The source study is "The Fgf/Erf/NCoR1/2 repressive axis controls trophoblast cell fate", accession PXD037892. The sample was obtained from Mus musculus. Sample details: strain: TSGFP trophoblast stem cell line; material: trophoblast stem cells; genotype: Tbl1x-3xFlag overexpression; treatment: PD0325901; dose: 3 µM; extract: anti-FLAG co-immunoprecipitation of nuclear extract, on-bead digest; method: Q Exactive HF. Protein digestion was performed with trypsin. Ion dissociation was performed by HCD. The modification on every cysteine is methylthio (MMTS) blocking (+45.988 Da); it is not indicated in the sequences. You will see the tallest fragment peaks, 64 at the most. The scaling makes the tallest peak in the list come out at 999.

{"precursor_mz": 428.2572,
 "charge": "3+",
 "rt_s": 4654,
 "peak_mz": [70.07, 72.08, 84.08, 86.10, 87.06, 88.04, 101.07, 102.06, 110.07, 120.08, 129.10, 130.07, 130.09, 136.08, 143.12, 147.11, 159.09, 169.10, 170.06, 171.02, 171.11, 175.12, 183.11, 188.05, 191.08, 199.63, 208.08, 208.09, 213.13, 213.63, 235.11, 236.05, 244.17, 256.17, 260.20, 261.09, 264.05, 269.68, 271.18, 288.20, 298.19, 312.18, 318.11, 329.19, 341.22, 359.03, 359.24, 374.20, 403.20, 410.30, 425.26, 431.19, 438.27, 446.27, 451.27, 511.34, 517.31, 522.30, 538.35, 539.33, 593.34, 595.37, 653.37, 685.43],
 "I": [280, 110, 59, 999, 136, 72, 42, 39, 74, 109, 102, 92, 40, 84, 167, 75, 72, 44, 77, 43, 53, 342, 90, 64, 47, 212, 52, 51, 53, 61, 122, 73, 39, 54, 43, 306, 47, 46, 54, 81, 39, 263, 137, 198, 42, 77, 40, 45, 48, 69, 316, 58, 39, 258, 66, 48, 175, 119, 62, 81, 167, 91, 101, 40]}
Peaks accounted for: {"70.07": "Imm-P", "86.10": "Imm-L/I", "87.06": "Imm-N", "175.12": "y1+", "213.63": "b4++", "271.18": "y2-NH3+", "288.20": "y2+", "329.19": "b3+", "341.22": "internal-INL", "359.24": "y3+", "438.27": "internal-PINL", "446.27": "y4+", "511.34": "a5+", "517.31": "y5+", "522.30": "b5-NH3+", "539.33": "b5+", "653.37": "b6+"}
Peptide call: RATPINLASAIR
Match probability: 99%
Not ruled out: none close
Modified residues: none | Chemical formula: C55H99N19O16 | Calculated mass: 1281.7517 Da | Mass error: -1.5 ppm | Bond coverage: 9 of 11 | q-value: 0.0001 | Protein's organism: Mus musculus | Precursor neutral mass: 1281.750 Da